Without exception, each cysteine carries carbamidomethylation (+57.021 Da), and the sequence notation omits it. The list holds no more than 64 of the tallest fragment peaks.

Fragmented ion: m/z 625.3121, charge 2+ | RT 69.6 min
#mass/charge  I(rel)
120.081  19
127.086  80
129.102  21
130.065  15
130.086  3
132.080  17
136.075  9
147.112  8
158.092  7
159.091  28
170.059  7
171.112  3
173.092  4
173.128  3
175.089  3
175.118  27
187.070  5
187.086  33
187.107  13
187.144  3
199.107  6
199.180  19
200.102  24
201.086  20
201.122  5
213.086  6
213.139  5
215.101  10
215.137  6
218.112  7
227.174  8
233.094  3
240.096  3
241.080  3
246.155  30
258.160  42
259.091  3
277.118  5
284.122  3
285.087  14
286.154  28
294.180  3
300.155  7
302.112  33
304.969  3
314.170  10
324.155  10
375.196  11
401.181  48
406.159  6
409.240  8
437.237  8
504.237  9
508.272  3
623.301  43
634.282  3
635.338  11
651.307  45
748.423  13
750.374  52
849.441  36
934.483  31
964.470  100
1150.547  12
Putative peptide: VWDVVFEEAR
Assignment confidence: 0.99
Runners-up: none
Modified residues: none; Chemical formula: C58H84N14O17; Precursor error: -3.4 ppm; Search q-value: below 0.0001; Observed mass: 1248.610 Da; Order not fixed by the main ion series: none
Annotated peaks:
175.12,y1
246.16,y2
375.20,y3
504.24,y4
651.31,y5
750.37,y6
849.44,y7
964.47,y8
1150.55,y9
286.15,b2
401.18,b3
158.09,y1-NH3
634.28,y5-NH3
258.16,a2
173.09,int. EA-CO
187.11,int. DV-CO
201.09,int. EA
215.10,int. DV
241.08,int. EE-H2O
259.09,int. EE
277.12,int. FE
302.11,int. WD
314.17,int. DVV
406.16,int. FEE
120.08,imm F
159.09,imm W
Probable co-eluting peptide: TPLPPELADVQA (2+, m/z 625.83): b2 199.11, y2 218.11, b4 409.24, b6 635.34, b7 748.42, b9 934.48

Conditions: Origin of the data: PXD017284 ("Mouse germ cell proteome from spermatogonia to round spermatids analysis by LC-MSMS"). The analysed material came from Mus musculus. Sample details: material: male germ cells; fraction: fraction 1. Proteins were cut into peptides with trypsin. Instrument and fragmentation method: Q Exactive HF, HCD.